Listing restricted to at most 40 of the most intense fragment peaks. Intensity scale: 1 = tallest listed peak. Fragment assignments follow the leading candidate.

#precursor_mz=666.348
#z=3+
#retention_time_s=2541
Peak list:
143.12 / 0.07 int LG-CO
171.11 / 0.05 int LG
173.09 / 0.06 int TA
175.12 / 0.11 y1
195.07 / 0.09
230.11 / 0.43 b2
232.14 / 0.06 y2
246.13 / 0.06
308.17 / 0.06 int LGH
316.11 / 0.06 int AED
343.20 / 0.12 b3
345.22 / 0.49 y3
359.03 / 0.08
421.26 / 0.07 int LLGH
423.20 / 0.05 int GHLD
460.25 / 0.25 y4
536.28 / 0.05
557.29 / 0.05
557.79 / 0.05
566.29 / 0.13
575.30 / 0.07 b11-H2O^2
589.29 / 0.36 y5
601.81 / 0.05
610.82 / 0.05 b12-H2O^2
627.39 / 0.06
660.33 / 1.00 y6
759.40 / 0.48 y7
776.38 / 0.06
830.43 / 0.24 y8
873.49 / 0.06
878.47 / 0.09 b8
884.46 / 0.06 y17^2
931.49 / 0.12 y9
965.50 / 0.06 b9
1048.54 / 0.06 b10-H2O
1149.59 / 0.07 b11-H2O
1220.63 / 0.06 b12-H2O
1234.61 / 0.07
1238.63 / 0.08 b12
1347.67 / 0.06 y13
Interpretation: TQLLGHLDSTTAVAEDIGR
Estimated confidence: very strong, 99%
Calculated mass: 1996.0225 Da
Intensity explained: 85%
Bonds covered: 14 of 18
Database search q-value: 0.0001
Organism: Toxoplasma gondii
Residues the ladder does not order: T1-Q2, L4-H6, L7-D8

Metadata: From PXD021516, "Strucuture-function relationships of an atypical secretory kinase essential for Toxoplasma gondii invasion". The sample derives from Toxoplasma gondii GT1. The proteins underwent trypsin digestion. Spectra from Q Exactive Plus.